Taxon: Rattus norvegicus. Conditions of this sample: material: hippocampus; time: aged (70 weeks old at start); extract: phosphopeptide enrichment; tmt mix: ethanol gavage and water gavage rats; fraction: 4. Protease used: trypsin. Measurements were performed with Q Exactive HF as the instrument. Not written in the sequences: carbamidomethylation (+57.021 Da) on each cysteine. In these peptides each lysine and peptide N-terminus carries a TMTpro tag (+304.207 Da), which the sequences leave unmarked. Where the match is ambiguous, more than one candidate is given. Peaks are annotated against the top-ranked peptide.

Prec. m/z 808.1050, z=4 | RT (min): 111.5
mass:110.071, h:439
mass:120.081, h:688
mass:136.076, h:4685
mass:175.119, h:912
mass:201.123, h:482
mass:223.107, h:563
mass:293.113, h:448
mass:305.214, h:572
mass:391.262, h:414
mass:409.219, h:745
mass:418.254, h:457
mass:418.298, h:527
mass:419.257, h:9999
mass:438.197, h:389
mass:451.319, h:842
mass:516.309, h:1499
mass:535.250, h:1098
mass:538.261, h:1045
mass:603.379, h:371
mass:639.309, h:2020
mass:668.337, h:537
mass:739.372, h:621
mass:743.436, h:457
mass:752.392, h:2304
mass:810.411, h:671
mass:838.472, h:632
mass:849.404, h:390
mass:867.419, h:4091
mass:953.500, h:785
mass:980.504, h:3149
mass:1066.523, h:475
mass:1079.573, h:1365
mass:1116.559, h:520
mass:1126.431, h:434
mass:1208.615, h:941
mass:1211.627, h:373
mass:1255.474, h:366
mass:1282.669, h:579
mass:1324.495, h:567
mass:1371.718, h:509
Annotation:
175.119	y1
409.219	y3
538.261	y4
639.309	y5
752.392	y6
867.419	y7
980.504	y8
1079.573	y9
1208.615	y10
419.257	b1
516.309	b2
838.472	b5
953.500	b6
1116.559	b7
849.404	y7-H2O
391.262	a1
293.113	int. YE
438.197	int. PPQD
535.250	int. PPPQD
136.076	imm. Y
305.214	intact tag
Putative IDs:
1) NPPPQDYES(+79.97)DDESYEVLDLTEYAR: tentative
2) NPPPQDYESDDES(+79.97)YEVLDLTEYAR: tentative
The site of the modification is ambiguous.
Protein: FUN14 domain-containing protein 1 (Fundc1, Q5BJS4)
Location: 5-28
Neutral mass: 3228.391 Da